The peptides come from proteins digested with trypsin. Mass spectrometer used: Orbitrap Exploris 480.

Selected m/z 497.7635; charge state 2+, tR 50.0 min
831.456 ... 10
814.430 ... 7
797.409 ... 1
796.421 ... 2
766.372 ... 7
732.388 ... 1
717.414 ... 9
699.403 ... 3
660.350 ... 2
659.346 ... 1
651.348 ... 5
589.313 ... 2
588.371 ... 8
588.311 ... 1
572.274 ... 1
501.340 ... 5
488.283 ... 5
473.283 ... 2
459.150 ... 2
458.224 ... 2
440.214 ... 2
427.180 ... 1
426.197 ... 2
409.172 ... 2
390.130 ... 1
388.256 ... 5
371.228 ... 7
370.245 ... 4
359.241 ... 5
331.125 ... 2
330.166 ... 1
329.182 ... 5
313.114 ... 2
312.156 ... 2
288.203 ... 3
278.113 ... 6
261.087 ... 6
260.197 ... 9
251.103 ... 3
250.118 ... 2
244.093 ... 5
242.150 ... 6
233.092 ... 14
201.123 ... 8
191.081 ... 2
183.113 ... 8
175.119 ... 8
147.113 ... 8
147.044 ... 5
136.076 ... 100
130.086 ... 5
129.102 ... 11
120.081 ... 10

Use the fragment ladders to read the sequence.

Converting the precursor at m/z 497.7635 (2+) to neutral mass gives 993.512 Da.

y ions: C-terminus first, starting mass water plus a proton (19.018):
y1 147.113: +128.095 = K
y2 260.197: +113.084 = L/I
y3 388.256: +128.059 = Q
y4 501.340: +113.084 = L/I
y5 588.371: +87.031 = S
y6 717.414: +129.043 = E
y7 831.456: +114.042 = N
Subtracting the last y ion from MH+: 163.06 = Y

The spectrum is assigned to YNESLQLK, calculated mass 993.513 Da. The masses do not tell L from I, so that choice is not read from the ladders.

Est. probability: 0.99
Assignments: 129.102 (y1-H2O); 130.086 (y1-NH3); 136.076 (imm(Y)); 147.113 (y1); 183.113 (SL-H2O internal); 201.123 (SL internal); 242.150 (LQ internal); 244.093 (NE internal); 250.118 (a2); 260.197 (y2); 261.087 (b2-NH3); 278.113 (b2); 312.156 (ESL-H2O internal); 313.114 (NES-H2O internal); 329.182 (SLQ internal); 330.166 (ESL internal); 331.125 (NES internal); 370.245 (y3-H2O); 371.228 (y3-NH3); 388.256 (y3); 390.130 (b3-NH3); 458.224 (ESLQ internal); 501.340 (y4); 588.371 (y5); 699.403 (y6-H2O); 717.414 (y6); 814.430 (y7-NH3); 831.456 (y7)